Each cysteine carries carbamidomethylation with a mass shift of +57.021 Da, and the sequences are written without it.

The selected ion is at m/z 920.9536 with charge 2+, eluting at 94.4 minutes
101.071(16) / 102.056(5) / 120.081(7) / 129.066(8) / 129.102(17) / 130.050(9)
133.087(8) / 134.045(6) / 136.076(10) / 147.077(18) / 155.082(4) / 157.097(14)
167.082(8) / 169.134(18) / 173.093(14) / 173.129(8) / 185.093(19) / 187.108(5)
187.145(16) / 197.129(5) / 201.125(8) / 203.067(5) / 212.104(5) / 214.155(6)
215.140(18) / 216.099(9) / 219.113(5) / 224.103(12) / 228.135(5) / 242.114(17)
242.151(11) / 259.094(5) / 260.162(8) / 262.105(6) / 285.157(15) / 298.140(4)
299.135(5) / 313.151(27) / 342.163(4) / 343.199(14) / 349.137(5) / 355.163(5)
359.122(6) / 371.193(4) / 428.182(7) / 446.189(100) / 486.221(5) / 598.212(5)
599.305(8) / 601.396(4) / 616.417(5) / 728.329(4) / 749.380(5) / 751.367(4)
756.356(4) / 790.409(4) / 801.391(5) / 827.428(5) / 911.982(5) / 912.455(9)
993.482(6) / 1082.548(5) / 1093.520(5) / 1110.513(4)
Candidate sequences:
* TIQLEYTDSKECLLQ (confidence 85%)
Mods: only the fixed ones
Chemical formula: C79H129N19O29S
Calculated monoisotopic mass: 1839.8924 Da
Precursor mass error: +0.1 ppm
Explained intensity: 25%
Bond coverage: 6 of 14
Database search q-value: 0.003
Source protein: PCI domain-containing protein (AXG93_4170s1120, A0A176VMY3)
Location: 671-685
Precursor neutral mass: 1839.893 Da
Peak identities:
- 147.077: y1
- 260.162: y2
- 790.409: y6
- 1093.520: y9
- 215.140: b2
- 343.199: b3
- 129.066: y1-H2O
- 130.050: y1-NH3
- 242.151: y2-H2O
- 197.129: b2-H2O
- 187.145: a2
- 912.455: prec-NH3²⁺
- 101.071: Q immonium
- 102.056: E immonium
- 136.076: Y immonium

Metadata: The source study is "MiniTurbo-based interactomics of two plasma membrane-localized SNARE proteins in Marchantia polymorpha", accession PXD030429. The sample comes from Marchantia polymorpha. enzyme=trypsin. Spectra were recorded on Q Exactive using HCD fragmentation.